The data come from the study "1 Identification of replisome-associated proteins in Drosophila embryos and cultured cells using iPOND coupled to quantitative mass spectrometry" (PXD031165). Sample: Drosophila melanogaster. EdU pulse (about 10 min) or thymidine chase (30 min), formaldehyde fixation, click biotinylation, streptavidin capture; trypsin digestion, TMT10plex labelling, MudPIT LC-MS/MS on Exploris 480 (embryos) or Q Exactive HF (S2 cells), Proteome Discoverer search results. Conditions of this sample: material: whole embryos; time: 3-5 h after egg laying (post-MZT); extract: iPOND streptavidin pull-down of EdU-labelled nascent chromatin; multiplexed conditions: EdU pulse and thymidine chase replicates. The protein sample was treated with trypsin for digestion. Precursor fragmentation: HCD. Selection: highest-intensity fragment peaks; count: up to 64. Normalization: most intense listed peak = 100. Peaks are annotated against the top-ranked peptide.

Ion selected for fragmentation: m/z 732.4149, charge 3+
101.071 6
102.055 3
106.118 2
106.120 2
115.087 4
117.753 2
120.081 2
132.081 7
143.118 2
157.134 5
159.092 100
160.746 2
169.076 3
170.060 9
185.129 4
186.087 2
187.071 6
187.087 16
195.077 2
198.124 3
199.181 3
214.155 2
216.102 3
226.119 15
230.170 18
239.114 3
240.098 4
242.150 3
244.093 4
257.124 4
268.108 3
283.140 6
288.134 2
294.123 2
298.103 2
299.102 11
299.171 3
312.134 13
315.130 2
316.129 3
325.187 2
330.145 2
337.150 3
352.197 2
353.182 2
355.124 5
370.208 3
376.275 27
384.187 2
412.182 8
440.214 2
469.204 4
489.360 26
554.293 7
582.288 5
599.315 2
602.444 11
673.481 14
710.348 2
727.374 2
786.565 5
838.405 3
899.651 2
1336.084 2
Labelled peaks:
mz,ion
101.071,immonium Q
102.055,immonium E
157.134,internal IA-CO
159.092,immonium W
185.129,internal IA
186.087,internal QG
187.071,internal GE
198.124,internal PQ-CO
214.155,internal LQ-CO
226.119,internal PQ
230.170,whole tag
242.150,internal LQ
244.093,internal GEG
257.124,internal QQ
283.140,internal PQG
288.134,internal WE-CO
299.171,internal GLQ
312.134,b2-H2O
315.130,internal QGE
316.129,internal WE
330.145,b2
370.208,internal LQQ
376.275,y1
412.182,internal EPQG
469.204,internal PQGEG
489.360,y2
582.288,internal PQGEGL
602.444,y3
673.481,y4
786.565,y5
899.651,y6
Rank 1: [Acetyl]-TWEPQGEGLQQIIAILK[TMT6plex] 0.90
PTMs: acetylation on the N-terminus and a TMT 6/10/11-plex tag on K17; Intensity explained: 72%; Cleavages seen: 7 of 16; From protein: Transportin-1 (Tnpo, Q86PD5); Observed mass: 2194.223 Da; Order taken from the database: T1-W2, E3-Q11